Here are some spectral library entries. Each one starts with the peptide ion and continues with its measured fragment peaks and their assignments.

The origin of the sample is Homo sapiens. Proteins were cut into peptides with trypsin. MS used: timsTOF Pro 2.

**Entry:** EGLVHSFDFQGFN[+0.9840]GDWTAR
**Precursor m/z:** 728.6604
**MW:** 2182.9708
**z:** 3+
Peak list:
223.103 [0.080] / 452.727 [0.063] / 467.203 [0.078]
503.245 [0.055] / 506.622 [0.068] / 507.739 [0.056] b9-H2O++
525.253 [0.075] / 533.281 [0.152] y4 / 536.280 [0.094] b5
586.270 [0.101] / 591.770 [0.050] / 600.356 [0.067]
605.306 [0.051] b6-H2O / 609.285 [0.070] b11++ / 635.270 [0.078]
644.665 [0.102] / 648.306 [0.114] y5 / 654.645 [0.056]
683.330 [0.075] / 705.324 [0.226] y6 / 706.105 [0.057]
714.326 [0.064] / 752.370 [0.073] b7-H2O / 774.339 [0.071]
788.920 [0.053] / 820.354 [1.000] y7 / 822.352 [0.066]
850.488 [0.132] / 867.404 [0.190] b8-H2O / 885.406 [0.244] b8
886.398 [0.064] / 903.469 [0.230] / 937.030 [0.062]
967.428 [0.317] y8 / 967.579 [0.070] / 980.453 [0.058]
1024.441 [0.922] y9 / 1026.500 [0.090] / 1032.476 [0.422] b9
1034.464 [0.094] / 1050.504 [0.070] / 1108.530 [0.063]
1134.485 [0.079] y10-H2O / 1160.550 [0.157] b10 / 1200.583 [0.067]
1217.575 [0.331] / 1336.623 [0.082] / 1387.457 [0.070]
1414.356 [0.087] / 1445.206 [0.091] / 1480.674 [0.079]
1486.761 [0.103] / 1511.708 [0.115] / 1584.898 [0.470]
1657.899 [0.061] / 1697.962 [0.071] / 1714.908 [0.102]
1799.919 [0.074] / 1807.467 [0.053] / 1916.031 [0.065]
1932.029 [0.467] / 1999.925 [0.092] / 2165.130 [0.200]
2183.083 [0.621]
Reliability: 0.99